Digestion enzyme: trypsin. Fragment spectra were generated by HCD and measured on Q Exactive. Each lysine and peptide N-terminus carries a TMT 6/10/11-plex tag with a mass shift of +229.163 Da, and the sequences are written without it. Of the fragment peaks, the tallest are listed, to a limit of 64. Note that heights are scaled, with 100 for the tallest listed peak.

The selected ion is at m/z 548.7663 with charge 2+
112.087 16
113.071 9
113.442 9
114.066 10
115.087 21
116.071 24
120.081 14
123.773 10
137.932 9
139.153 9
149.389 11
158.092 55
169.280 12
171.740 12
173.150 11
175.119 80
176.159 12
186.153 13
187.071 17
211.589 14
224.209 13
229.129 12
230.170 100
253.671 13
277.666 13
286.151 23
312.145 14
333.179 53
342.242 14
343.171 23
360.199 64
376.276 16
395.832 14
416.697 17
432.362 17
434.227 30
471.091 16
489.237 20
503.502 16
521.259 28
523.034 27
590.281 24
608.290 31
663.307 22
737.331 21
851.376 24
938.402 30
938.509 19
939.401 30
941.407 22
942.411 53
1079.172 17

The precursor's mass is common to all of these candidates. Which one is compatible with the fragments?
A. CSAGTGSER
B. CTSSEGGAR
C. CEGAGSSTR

Option B: CTSSEGGAR. Matched b and y ions by option: 2 for A, 10 for B and 3 for C.

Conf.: 99%
Assigned peaks:
- immonium R-17, 112.087
- y1-17, 158.092
- y1, 175.119
- internal EG, 187.071
- y2-17, 229.129
- whole tag, 230.170
- y3-17, 286.151
- b1, 333.179
- y4-17, 343.171
- y4, 360.199
- b2, 434.227
- y5, 489.237
- b3, 521.259
- b4-18, 590.281
- b4, 608.290
- y7, 663.307
- b5, 737.331
- b7, 851.376